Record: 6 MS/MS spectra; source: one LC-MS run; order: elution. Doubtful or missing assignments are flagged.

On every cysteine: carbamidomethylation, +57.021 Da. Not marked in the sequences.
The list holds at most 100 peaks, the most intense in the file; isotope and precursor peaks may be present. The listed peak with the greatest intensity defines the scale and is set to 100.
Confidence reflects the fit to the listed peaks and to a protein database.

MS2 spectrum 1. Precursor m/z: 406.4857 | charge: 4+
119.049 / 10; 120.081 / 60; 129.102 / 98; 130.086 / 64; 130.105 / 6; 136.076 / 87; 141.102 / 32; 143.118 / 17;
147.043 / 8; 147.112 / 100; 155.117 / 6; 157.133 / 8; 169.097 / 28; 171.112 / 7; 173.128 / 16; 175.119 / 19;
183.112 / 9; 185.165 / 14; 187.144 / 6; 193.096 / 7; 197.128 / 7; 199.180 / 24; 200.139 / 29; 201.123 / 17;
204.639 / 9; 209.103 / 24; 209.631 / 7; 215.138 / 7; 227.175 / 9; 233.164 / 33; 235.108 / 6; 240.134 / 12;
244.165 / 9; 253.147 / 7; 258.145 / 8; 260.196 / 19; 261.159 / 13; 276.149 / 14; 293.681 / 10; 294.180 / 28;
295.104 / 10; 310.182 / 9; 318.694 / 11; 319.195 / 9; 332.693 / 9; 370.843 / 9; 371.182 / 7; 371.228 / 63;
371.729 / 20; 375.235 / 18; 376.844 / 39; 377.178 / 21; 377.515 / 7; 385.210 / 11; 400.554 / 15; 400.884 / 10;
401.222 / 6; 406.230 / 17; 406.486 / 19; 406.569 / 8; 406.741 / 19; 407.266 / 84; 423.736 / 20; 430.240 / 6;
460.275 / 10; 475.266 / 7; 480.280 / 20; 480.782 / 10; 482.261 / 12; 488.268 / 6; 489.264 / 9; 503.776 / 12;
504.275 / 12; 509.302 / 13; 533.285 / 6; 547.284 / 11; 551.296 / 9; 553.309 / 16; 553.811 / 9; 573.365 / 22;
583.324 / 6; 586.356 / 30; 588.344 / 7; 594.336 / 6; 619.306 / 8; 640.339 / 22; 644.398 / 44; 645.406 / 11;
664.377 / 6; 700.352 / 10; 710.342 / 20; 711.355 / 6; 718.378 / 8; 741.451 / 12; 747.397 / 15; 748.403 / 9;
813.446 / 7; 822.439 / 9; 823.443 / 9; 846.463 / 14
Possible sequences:
1. HAKVDLLVVRD[+14.0157]SEK [0.40]
2. HAKVDLLVVR[+14.0157]DSEK [0.40]
3. HAKVDLLVVRDSE[+14.0157]K [0.05]
These differ only in where the modification sits.
Peak assignments (top candidate): y1-H2O = 129.102 | y1-NH3 = 130.086 | y1-H2O+i = 130.105 | y1 = 147.112 | b2 = 209.103 | b4-H2O^2 = 209.631 | y2-H2O = 258.145 | b5^2 = 276.149 | b6^2 = 332.693 | p^4 = 406.486 | y7^2 = 423.736 | y8^2 = 480.280 | y8^2+i = 480.782 | b5-H2O = 533.285 | b5 = 551.296 | y10^2 = 594.336 | b6 = 664.377 | y6 = 747.397 | y6+i = 748.403 | y7 = 846.463

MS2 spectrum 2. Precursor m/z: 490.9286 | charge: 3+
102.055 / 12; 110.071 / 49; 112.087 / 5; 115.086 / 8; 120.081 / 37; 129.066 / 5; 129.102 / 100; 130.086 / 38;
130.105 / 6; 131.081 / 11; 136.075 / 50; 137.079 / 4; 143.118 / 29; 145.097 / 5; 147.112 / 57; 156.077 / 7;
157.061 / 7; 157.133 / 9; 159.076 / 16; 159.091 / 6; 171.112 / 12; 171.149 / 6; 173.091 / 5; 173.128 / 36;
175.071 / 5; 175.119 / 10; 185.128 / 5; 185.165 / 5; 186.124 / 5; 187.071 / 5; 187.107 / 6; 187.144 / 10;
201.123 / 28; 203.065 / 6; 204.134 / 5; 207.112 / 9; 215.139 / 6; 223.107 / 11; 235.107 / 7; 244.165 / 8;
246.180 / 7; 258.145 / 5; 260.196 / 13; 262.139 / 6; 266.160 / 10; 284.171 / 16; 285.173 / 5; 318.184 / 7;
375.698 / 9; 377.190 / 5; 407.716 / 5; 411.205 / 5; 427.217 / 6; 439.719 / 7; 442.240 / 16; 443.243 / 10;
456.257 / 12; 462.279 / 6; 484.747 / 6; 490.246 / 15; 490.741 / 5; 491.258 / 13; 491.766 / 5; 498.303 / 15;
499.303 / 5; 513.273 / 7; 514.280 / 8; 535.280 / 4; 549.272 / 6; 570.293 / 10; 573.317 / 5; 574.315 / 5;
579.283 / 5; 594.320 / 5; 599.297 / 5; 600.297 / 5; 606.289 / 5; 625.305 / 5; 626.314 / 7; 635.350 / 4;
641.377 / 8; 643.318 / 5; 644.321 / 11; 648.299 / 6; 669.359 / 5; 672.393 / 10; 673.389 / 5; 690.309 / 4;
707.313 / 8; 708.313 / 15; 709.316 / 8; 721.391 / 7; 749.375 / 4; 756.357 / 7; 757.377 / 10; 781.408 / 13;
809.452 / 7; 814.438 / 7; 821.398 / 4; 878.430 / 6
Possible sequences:
1. RLVEHDFAQ[+0.9840]NIK [0.80]
2. RLVEHDFAQN[+0.9840]IK [0.15]
These differ only in where the modification sits.
Peak assignments (top candidate): Imm-E = 102.055 | Imm-H = 110.071 | Imm-R-NH3 = 112.087 | Imm-F = 120.081 | y1-H2O = 129.102 | y1-NH3 = 130.086 | y1-H2O+i = 130.105 | y1 = 147.112 | y2 = 260.196 | b5^2 = 318.184 | b6^2 = 375.698 | b8^2 = 484.747 | b4 = 498.303 | b4+i = 499.303 | b9^2 = 549.272 | y5 = 574.315 | b10^2 = 606.289 | b5 = 635.350 | y6 = 721.391

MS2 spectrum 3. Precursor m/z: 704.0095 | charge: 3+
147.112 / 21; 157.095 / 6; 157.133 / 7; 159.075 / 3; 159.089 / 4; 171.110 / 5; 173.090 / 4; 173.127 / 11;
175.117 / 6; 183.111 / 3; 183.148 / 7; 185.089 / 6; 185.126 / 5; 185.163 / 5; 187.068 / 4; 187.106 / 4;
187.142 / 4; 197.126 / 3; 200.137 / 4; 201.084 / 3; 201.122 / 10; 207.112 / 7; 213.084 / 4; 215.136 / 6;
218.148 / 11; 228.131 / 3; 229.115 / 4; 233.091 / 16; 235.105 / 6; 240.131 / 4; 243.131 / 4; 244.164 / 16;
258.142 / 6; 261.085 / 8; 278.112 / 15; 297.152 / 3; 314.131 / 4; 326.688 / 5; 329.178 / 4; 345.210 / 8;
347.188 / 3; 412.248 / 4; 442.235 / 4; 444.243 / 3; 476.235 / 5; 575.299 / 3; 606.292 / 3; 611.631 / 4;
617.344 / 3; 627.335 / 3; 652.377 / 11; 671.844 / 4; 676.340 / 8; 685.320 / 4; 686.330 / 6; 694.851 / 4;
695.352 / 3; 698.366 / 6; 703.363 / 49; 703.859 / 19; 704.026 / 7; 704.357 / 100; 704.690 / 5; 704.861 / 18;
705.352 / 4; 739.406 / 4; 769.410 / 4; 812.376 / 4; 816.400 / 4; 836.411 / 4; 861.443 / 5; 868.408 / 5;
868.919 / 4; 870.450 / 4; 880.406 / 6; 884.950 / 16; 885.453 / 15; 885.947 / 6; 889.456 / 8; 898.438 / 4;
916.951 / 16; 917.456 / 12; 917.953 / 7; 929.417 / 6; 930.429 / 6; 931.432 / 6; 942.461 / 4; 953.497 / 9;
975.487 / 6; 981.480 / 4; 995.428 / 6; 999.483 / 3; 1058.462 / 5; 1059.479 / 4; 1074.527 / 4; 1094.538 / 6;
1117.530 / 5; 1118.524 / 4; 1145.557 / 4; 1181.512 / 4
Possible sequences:
1. YNPLARVDSVN[+0.9840]GM[+15.9949]TVEEAK [0.98]
Modified residues: deamidation on N11 and oxidation on M13 | Error: +0.9 ppm | Matched intensity: 29%
Peak assignments: y1 = 147.112 | y2-H2O = 200.137 | y2-NH3 = 201.122 | y2 = 218.148 | b2-NH3 = 261.085 | b2 = 278.112 | y3-H2O = 329.178 | y3 = 347.188 | internal-ARVD = 442.235 | y4 = 476.235 | y5 = 575.299 | y17^3 = 611.631 | internal-PLARVD = 652.377 | y6 = 676.340 | y8-CH4SO = 816.400 | y8 = 880.406 | y17-CH4SO^2 = 884.950 | y17-CH4SO^2+i = 885.453 | y17-CH4SO^2+2i = 885.947 | y17^2 = 916.951 | y17^2+i = 917.456 | y17^2+2i = 917.953 | y9-CH4SO = 931.432 | y9 = 995.428 | b9-NH3 = 999.483 | y11-CH4SO = 1117.530 | y11-CH4SO+i = 1118.524

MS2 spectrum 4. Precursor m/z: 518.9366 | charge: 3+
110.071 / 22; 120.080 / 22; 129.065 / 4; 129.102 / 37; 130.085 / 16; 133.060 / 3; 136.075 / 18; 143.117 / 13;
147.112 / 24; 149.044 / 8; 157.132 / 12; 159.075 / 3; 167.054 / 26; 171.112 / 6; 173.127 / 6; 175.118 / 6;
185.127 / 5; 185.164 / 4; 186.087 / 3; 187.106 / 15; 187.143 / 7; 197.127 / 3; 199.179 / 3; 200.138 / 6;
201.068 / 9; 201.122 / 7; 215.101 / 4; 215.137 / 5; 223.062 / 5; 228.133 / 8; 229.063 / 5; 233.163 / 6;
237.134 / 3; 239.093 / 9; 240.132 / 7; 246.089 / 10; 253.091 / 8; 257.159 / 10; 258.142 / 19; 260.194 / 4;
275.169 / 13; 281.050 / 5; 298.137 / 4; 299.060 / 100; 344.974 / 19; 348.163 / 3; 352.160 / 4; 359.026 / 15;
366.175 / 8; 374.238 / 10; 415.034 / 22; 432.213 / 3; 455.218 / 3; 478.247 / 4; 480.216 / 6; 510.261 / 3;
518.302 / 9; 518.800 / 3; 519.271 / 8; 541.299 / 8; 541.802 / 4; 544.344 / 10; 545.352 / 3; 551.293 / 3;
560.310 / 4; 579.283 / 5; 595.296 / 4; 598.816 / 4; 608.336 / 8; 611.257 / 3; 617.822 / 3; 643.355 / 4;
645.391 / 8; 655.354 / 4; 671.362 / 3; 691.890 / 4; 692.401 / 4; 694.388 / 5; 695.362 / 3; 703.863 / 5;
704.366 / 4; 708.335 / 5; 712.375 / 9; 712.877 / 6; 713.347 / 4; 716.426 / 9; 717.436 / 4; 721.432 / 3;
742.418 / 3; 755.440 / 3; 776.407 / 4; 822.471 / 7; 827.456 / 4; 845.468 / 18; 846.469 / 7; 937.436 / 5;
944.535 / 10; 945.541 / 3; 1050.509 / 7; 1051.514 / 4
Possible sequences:
1. MNLN[+0.9840]HVEATGLVQK [0.99]
Modified residues: deamidation on N4 | Error: +0.5 ppm | Matched intensity: 36%
Peak assignments: Imm-H = 110.071 | y1-H2O = 129.102 | y1-NH3 = 130.085 | y1 = 147.112 | b2-NH3 = 229.063 | b2 = 246.089 | y2-H2O = 257.159 | y2-NH3 = 258.142 | y2 = 275.169 | internal-N[+0.9840]HV = 352.160 | internal-LN[+0.9840]H = 366.175 | y3 = 374.238 | internal-NLN[+0.9840]H = 480.216 | y10^2 = 541.299 | y10^2+i = 541.802 | y5 = 544.344 | y5+i = 545.352 | y11^2 = 598.816 | b5 = 611.257 | y6 = 645.391 | y12^2 = 655.354 | y13-NH3^2 = 703.863 | y13-NH3^2+i = 704.366 | y13^2 = 712.375 | y13^2+i = 712.877 | y7 = 716.426 | y7+i = 717.436 | y8-H2O = 827.456 | y8 = 845.468 | y8+i = 846.469 | y9 = 944.535 | y9+i = 945.541

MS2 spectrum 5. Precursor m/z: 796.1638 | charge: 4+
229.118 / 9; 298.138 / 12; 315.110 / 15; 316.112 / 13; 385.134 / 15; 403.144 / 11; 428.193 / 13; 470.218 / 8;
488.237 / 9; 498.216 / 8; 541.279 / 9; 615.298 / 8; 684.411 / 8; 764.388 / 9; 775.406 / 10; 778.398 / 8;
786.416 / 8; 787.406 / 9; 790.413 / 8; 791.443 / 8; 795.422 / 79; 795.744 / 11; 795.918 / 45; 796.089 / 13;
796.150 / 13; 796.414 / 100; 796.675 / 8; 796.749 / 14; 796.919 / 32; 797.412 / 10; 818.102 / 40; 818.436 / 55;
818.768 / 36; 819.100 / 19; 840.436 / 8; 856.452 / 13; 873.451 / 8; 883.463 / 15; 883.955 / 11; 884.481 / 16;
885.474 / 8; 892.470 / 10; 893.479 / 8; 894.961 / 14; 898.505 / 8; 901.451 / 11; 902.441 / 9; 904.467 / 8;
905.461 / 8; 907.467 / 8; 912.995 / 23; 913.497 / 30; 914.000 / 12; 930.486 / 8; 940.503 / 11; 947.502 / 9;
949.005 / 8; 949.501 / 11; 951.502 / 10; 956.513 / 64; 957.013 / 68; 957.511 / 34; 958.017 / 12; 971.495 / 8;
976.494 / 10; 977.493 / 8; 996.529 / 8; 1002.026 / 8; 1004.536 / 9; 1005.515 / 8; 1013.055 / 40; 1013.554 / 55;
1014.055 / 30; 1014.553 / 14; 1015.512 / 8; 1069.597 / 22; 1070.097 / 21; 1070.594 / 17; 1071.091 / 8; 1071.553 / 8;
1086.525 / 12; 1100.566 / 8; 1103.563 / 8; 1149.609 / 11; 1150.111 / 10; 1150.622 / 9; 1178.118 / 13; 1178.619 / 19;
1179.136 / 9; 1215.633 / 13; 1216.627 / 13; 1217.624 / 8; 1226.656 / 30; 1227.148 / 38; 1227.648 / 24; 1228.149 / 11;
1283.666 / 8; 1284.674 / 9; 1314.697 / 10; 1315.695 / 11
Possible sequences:
1. AEDSIVNPGCIISGGEVDRTVLGPNVRIDK with an M+1 precursor [0.90]
Modified residues: only the fixed ones | Matched intensity: 54%
Peak assignments: internal-PGC = 315.110 | b4-H2O = 385.134 | b4 = 403.144 | internal-PGCI = 428.193 | b5-H2O = 498.216 | internal-PGCII = 541.279 | b6 = 615.298 | y12^2 = 684.411 | y14^2 = 791.443 | y23^3 = 818.102 | y23^3+i = 818.436 | y23^3+2i = 818.768 | y23^3+3i = 819.100 | y16^2 = 884.481 | y8 = 898.505 | y17^2 = 912.995 | y17^2+i = 913.497 | y17^2+2i = 914.000 | y18-H2O^2 = 947.502 | y18^2 = 956.513 | y18^2+i = 957.013 | y18^2+2i = 957.511 | y18^2+3i = 958.017 | y19-NH3^2 = 1004.536 | y19^2 = 1013.055 | y19^2+i = 1013.554 | y19^2+2i = 1014.055 | y19^2+3i = 1014.553 | y20^2 = 1069.597 | y20^2+i = 1070.097 | y20^2+2i = 1070.594 | y20^2+3i = 1071.091 | y21^2 = 1149.609 | y21^2+i = 1150.111 | y21^2+2i = 1150.622 | y22^2 = 1178.118 | y22^2+i = 1178.619 | y23^2 = 1226.656 | y23^2+i = 1227.148 | y23^2+2i = 1227.648 | y23^2+3i = 1228.149 | y24^2 = 1283.666

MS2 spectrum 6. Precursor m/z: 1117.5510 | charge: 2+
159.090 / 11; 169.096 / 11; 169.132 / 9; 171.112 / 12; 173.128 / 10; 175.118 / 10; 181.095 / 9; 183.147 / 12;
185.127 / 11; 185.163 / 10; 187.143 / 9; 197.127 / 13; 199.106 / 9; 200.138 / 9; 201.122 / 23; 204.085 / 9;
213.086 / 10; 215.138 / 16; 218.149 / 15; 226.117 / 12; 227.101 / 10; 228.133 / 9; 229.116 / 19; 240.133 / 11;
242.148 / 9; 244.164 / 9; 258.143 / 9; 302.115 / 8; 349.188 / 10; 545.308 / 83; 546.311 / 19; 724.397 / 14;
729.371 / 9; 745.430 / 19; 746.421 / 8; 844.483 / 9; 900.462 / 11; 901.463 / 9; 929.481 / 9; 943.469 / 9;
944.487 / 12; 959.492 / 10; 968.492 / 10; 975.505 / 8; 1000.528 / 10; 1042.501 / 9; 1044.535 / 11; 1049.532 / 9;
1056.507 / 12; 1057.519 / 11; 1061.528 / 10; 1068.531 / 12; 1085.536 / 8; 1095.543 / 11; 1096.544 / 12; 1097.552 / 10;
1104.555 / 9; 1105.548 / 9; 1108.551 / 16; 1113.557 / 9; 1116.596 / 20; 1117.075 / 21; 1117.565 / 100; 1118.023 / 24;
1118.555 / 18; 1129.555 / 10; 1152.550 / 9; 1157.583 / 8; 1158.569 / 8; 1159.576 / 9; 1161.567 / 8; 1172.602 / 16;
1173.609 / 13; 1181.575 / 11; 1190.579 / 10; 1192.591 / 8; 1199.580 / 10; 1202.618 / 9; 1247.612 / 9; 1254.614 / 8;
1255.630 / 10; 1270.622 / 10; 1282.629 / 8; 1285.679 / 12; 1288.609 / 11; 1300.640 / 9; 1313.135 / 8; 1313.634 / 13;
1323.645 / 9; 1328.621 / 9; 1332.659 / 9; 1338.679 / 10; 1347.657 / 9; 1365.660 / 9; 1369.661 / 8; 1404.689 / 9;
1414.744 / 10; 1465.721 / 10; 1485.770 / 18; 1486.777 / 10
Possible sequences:
1. MSDP[+15.9949]GMIAEIQEAVSIPVMAK with an M+1 precursor [0.55]
2. MSDPGM[+15.9949]IAEIQEAVSIPVMAK with an M+1 precursor [0.25]
3. M[+15.9949]SDPGMIAEIQEAVSIPVMAK with an M+1 precursor [0.10]
These differ only in where the modification sits.
Peak assignments (top candidate): y2-H2O = 200.138 | y2-NH3 = 201.122 | y2 = 218.149 | y3 = 349.188 | y5 = 545.308 | y5+i = 546.311 | y7 = 745.430 | y8 = 844.483 | y20-H2O^2 = 1042.501 | p-NH3^2 = 1108.551 | y13 = 1414.744 | y14 = 1485.770 | y14+i = 1486.777

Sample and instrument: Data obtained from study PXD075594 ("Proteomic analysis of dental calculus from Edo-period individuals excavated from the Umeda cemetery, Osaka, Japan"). Palaeoproteomic analysis of dental calculus from premodern commoners buried in an urban cemetery, used to identify dietary proteins and assess the accessibility of food items. Calculus from each individual was extracted separately, and EDTA and pellet fractions were analysed by LC-MS/MS alongside bone collagen stable isotope analysis. Calculus (<10 mg) decalcified with EDTA (Tryps-IN protocol); EDTA supernatant and washed pellet fractions digested with trypsin and Lys-C, C18 StageTip cleanup; LC-MS/MS on Orbitrap Q Exactive Plus. The sample: organism: Homo sapiens; material: dental calculus (archaeological). The proteins underwent trypsin digestion. Tandem mass spectra were obtained on Q Exactive Plus by means of HCD fragmentation.